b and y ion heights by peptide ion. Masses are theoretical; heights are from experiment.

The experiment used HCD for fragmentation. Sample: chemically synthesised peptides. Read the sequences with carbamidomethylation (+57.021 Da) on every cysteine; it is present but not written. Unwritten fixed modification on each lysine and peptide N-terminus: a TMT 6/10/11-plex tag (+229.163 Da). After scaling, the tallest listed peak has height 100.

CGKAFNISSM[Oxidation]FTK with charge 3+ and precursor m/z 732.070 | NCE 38
376.276 39 y1
390.201 12 b1
402.744 8 b3++
438.262 16 b4++
447.222 3 b2
477.323 27 y2
511.797 22 b5++
568.818 100 b6++
624.392 23 y3
625.360 31 b7++
668.876 25 b8++
712.392 17 b9++
771.427 2 y4
785.910 2 b10++
804.480 4 b3
858.459 2 y5
859.444 2 b11++
875.517 3 b4
909.968 1 b12++
945.491 3 y6
1022.586 2 b5
1136.629 6 b6
1249.713 1 b7
1336.745 1 b8

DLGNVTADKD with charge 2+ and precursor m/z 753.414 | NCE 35
345.197 61 b1
458.281 28 b2
491.303 100 y2
515.303 15 b3
606.330 15 y3
629.346 33 b4
677.367 19 y4
686.895 32 b9++
728.414 24 b5
778.414 31 y5
829.462 15 b6
877.483 13 y6
900.499 9 b7
1015.526 52 b8
1048.547 19 y8
1161.631 23 y9

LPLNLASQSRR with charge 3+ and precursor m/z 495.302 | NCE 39
175.119 74 y1
209.630 2 y3++
273.659 2 y4++
317.175 7 y5++
331.220 2 y2
343.254 100 b1
352.694 7 y6++
409.236 9 y7++
418.252 4 y3
440.307 7 b2
466.257 8 y8++
522.799 3 y9++
546.311 5 y4
553.391 47 b3
571.325 94 y10++
633.343 19 y5
667.434 95 b4
704.380 13 y6
780.518 11 b5
851.555 3 b6
931.507 3 y8

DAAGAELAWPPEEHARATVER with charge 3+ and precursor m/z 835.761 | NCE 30
175.119 80 y1
345.197 47 b1
416.234 20 b2
470.260 30 y8++
487.271 14 b3
534.781 32 y9++
544.293 8 b4
615.330 20 b5
696.355 100 y12++
744.373 62 b6
789.395 33 y13++
824.913 13 y14++
857.457 40 b7
881.455 25 y15++
928.494 100 b8
945.977 8 y16++
981.495 8 y17++
1010.006 16 y18++
1045.524 15 y19++
1081.043 45 y20++
1114.573 25 b9
1166.082 36 b20++
1391.703 12 y12

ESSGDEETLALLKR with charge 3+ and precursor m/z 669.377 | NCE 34
175.119 100 y1
359.213 57 b1
379.776 14 y4++
415.295 14 y5++
446.245 14 b2
522.361 86 y7++
586.882 43 y8++
651.403 100 y9++
705.325 100 b5
824.459 29 y13++
829.582 14 y5
834.368 29 b6
916.506 29 b13++
963.410 29 b7
1064.458 14 b8

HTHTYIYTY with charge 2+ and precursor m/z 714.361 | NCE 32
182.081 12 y1
283.129 20 y2
353.695 76 b4++
367.229 11 b1
435.227 100 b5++
446.192 3 y3
468.277 17 b2
491.769 50 b6++
573.301 7 b7++
605.336 26 b3
623.825 3 b8++
706.383 26 b4
869.447 36 b5
982.531 25 b6
1145.594 5 b7